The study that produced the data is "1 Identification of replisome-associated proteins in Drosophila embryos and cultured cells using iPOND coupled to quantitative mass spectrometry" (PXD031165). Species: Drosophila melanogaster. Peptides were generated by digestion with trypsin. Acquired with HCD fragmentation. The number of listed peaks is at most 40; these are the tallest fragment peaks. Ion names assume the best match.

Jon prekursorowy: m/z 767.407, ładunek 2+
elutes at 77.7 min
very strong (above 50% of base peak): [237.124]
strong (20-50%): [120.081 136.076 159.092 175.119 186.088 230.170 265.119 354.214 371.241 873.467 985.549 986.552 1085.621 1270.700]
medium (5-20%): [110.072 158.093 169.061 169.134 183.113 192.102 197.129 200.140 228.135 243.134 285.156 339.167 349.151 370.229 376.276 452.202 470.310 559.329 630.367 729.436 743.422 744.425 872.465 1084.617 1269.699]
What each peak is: 175.119 y1 | 371.241 y3 | 470.310 y4 | 743.422 y6 | 872.465 y7 | 985.549 y8 | 1084.617 y9 | 1269.699 y11 | 265.119 b2 | 158.093 y1-NH3 | 354.214 y3-NH3 | 237.124 a2 | 169.134 internal VP-CO | 186.088 internal GQ | 197.129 internal VP | 200.140 internal QV-CO | 228.135 internal QV | 243.134 internal LE | 285.156 internal GQV | 349.151 internal YGQ | 136.076 imm Y | 159.092 imm W
Hits:
  TYGQVLESWVPVR | very high, 99%
Mods: none | Chemical formula: C71H108N18O20 | Theoretical neutral mass: 1532.7987 Da | Intensity explained: 64% | Bond coverage: 8 of 12 | Order taken from the database: T1-Y2, G3-Q4, S8-W9, P11-V12